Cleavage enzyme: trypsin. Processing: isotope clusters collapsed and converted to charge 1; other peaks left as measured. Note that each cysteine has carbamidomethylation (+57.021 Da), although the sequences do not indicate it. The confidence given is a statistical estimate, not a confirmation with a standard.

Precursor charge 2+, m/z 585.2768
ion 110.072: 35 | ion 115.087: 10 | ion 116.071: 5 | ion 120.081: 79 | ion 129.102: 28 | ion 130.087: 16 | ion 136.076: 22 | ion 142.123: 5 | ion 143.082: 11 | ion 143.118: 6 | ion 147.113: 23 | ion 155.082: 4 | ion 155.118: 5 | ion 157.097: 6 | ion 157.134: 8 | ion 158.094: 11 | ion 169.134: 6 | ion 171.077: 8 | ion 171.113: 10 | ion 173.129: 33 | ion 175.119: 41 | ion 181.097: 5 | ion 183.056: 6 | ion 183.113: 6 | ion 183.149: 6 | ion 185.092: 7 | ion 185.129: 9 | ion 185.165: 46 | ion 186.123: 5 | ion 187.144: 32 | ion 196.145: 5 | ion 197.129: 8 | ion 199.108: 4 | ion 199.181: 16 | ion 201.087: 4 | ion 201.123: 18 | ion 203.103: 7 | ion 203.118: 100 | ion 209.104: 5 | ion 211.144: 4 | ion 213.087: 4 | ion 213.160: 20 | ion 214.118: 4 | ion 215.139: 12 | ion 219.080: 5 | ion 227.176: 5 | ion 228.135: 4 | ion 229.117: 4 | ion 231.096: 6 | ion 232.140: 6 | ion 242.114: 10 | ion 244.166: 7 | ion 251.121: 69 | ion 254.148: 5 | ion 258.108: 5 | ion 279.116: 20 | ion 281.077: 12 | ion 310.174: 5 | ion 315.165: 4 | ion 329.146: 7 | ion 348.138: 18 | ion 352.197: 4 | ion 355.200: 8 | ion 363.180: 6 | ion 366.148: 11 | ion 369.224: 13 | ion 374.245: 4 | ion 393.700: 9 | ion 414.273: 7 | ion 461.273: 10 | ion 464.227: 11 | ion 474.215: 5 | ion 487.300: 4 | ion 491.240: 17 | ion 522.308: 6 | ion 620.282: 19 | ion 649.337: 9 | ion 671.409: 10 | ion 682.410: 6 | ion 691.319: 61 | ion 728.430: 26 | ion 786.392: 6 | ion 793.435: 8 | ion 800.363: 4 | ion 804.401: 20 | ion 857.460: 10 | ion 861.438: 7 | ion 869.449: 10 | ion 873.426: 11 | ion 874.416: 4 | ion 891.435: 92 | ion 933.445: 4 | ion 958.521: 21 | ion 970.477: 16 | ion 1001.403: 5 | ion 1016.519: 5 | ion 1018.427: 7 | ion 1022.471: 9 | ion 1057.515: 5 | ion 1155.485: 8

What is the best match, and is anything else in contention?
FMSIAEQMGR
How sure: 0.99

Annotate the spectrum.
120.081  imm(F)
158.094  y1-NH3
175.119  y1
232.140  y2
251.121  a2
279.116  b2
329.146  internal AEQ
348.138  b3-H2O
363.180  y3
366.148  b3
393.700  y7-H2O^2+
474.215  y4-NH3
491.240  y4
620.282  y5
691.319  y6
786.392  y7-H2O
804.401  y7
873.426  y8-H2O
874.416  y8-NH3
891.435  y8
1022.471  y9

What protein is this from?
5-oxoprolinase (LOC118277597, A0A9R0DSK5, Spodoptera frugiperda), residues 749 to 758 (shared; other genes: 2).

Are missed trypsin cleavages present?
No, none.

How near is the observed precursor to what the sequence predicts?
+1.8 ppm, based on a calculated m/z of 585.2757.

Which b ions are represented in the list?
b2 and b3.